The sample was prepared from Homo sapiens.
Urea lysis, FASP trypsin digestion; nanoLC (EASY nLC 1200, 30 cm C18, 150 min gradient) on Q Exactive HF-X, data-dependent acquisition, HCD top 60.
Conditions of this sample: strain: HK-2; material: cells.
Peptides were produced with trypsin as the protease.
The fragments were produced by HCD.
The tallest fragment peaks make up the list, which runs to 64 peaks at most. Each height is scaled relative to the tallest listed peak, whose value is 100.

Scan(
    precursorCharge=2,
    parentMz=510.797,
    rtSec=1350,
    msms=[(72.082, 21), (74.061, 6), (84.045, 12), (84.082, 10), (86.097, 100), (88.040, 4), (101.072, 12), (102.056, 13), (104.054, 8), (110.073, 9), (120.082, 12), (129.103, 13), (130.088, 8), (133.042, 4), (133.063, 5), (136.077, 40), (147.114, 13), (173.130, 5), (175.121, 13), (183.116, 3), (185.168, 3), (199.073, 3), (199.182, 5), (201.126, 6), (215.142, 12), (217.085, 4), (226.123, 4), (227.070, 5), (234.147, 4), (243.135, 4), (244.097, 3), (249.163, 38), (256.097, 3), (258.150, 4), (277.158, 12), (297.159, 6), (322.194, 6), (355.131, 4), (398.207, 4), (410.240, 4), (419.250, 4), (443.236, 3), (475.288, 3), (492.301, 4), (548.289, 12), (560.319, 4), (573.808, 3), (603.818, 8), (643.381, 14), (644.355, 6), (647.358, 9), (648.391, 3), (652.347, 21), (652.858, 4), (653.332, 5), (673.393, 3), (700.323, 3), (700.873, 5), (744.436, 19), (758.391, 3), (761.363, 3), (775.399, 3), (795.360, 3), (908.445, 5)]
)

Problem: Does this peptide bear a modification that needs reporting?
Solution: None to report.

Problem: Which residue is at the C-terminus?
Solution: Lysine, i.e. K.

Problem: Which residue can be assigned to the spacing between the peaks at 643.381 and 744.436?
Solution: Gap: 101.055 | Match: threonine (T) | Residue mass: 101.048

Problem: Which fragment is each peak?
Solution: 86.097 imm(L/I); 136.077 imm(Y); 249.163 a2; 744.436 y7; 643.381 y6; 129.103 y1-H2O; 147.114 y1; 215.142 internal-IT; 84.045 imm(Q-NH3); 101.072 imm(Q); 277.158 b2; 84.082 imm(K-NH3); 130.088 y1-NH3; 297.159 internal-PAQ; 322.194 y6 2+; 201.126 internal-IS; 74.061 imm(T); 173.130 internal-IS-CO; 398.207 internal-TPAQ; 234.147 y2; 475.288 y4; 183.116 internal-IS-H2O

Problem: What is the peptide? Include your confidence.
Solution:
* YITPAQISK | highly likely

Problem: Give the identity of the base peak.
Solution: Assignment for m/z 86.097: imm(L/I), i.e. the immonium ion of leucine or isoleucine.